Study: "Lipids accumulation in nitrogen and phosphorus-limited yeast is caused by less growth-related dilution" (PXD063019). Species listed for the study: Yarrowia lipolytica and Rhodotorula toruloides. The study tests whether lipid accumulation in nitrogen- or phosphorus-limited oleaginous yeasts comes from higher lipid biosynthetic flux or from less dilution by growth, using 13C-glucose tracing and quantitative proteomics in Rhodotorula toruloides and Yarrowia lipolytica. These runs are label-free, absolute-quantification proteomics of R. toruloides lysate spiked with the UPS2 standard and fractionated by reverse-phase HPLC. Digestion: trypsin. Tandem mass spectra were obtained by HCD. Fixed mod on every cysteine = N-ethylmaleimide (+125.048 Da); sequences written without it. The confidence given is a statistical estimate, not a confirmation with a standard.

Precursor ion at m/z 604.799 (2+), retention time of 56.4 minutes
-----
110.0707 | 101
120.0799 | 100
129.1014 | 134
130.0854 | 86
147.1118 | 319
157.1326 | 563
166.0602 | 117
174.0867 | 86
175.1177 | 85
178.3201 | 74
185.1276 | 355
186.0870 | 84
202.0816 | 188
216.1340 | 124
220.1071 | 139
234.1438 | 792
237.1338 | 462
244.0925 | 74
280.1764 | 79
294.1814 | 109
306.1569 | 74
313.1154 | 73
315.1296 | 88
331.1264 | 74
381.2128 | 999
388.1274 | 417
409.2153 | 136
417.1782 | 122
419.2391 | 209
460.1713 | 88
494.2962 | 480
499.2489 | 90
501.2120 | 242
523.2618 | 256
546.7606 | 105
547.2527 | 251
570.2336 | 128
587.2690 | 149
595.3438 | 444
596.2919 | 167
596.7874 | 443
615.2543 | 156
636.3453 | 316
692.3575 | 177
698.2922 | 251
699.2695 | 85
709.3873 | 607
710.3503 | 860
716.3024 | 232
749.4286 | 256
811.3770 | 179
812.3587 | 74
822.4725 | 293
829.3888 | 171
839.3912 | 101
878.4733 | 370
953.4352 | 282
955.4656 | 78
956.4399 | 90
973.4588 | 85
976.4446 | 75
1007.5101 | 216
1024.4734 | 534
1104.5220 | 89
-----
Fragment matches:
175.1177 y1
409.2153 y3
523.2618 y4
636.3453 y5
749.4286 y6
878.4733 y7
1007.5101 y8
202.0816 b2
331.1264 b3
460.1713 b4
313.1154 b3-H2O
174.0867 a2
596.2919 precursor-NH3^2
120.0799 imm F
Top hit: NSEELLNFSR
Confidence: 99%
Chemical formula: C51H81N15O19 | Intensity explained: 16% | Backbone bonds with an ion: 7 of 9